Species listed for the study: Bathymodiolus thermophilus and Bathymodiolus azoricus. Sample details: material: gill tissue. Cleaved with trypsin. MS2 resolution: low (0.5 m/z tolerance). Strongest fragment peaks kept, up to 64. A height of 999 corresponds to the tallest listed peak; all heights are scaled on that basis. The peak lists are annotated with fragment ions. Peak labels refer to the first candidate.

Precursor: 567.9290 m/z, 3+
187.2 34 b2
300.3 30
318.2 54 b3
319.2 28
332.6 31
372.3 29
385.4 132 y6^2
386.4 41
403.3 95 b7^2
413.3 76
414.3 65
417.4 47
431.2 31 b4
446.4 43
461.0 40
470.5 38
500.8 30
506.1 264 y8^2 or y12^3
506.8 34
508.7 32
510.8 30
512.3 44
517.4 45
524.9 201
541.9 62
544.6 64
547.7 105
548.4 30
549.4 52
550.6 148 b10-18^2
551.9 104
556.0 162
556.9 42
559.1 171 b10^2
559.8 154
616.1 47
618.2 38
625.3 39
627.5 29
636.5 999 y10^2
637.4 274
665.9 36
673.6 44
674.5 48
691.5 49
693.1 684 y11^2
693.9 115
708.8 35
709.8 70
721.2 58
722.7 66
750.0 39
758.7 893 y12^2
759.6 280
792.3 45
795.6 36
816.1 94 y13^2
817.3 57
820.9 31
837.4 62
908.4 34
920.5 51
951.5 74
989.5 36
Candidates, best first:
- ADMLEMNQAIDHWK (prob. 0.99)
Precursor error: +0.1 ppm | Share of listed intensity explained: 52% | Cleavages seen: 7 of 13 | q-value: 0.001